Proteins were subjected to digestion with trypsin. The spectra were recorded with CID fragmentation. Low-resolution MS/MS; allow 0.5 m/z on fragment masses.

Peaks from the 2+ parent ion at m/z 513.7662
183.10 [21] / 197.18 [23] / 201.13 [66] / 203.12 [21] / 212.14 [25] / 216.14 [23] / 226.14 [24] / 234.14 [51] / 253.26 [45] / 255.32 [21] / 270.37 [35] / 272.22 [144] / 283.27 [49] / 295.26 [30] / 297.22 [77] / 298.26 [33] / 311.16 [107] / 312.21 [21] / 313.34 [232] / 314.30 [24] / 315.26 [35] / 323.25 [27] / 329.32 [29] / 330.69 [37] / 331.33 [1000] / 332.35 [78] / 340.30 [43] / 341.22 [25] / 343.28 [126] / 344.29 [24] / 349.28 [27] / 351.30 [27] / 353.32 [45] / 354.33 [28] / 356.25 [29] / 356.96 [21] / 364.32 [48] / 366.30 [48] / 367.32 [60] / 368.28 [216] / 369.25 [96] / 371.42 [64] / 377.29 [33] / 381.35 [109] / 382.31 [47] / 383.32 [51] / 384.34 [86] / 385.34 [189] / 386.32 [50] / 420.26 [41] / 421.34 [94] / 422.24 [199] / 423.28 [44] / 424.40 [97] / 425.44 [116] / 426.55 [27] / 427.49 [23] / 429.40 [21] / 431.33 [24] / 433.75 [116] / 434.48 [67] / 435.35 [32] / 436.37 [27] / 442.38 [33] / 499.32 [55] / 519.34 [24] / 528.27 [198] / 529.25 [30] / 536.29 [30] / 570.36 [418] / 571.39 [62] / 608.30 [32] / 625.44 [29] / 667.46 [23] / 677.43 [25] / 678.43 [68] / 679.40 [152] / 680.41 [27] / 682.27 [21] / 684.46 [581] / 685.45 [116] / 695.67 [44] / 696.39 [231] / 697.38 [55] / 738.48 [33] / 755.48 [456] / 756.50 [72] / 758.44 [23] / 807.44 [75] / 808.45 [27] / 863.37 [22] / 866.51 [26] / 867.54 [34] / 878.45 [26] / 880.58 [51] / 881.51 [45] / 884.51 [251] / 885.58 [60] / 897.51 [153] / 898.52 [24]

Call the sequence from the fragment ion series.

Precursor at m/z 513.7662 and 2+, hence neutral mass 1025.518 Da.

y series, reading in from the C-terminus, initial value water plus a proton (19.018):
y2 234.14: +215.12 = a gap that fits K/Q + S, or N + T (order open)
y3 331.33: +97.19 = P
y5 499.32: +167.99 = a gap that fits A + P (order open)
y6 570.36: +71.04 = A
y7 684.46: +114.10 = N
y8 755.48: +71.02 = A
y9 884.51: +129.03 = E
Last y ion to whole peptide (MH+): 142.02 = maybe A + A

b-ion series, N-terminus onward, starting at 1.007 (a proton):
b? 272.22: +271.21 = a gap that fits D + R (order open)
b? 343.28: +71.06 = A
b? 528.27: +184.99 = a gap that fits A + N, or G + K/Q (order open)
b? 625.44: +97.17 = P
b? 696.39: +70.95 = A
b? 880.58: +184.19 = a gap that fits A + L/I, or P + S (order open)
Between the last b ion and the whole peptide (MH+ - H2O): 127.93 = K/Q

Given the precursor mass, the b ion at 880.58 and the y ion at 234.14 break bonds that are 87.19 apart: S

Together the steps give [gap 142.02]EANAPAPS(K/Q), with each open stretch written as its mass.

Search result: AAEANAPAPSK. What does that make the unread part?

AA weighs 142.074, for the gap of 142.02.
Peptide mass: 1025.514 Da (calculated).

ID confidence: 99%
Identified fragments: y2 = 234.14; y3 = 331.33; y5 = 499.32; y6 = 570.36; y7 = 684.46; y8 = 755.48; y9 = 884.51; b3 = 272.22; b4 = 343.28; b6 = 528.27; b7 = 625.44; b8 = 696.39; b10 = 880.58; y3-H2O = 313.34; y4-H2O = 384.34; y4-NH3 = 385.34; y8-NH3 = 738.48; y9-H2O = 866.51; y9-H2O++ = 433.75; b7-NH3 = 608.30; b8-H2O = 678.43; b8-NH3 = 679.40; a4 = 315.26; y4-NH3 M+1 = 386.32; b6 M+1 = 529.25; y6 M+1 = 571.39; b8-NH3 M+1 = 680.41; y7 M+1 = 685.45; b8 M+1 = 697.38; y8 M+1 = 756.50; y9 M+1 = 885.58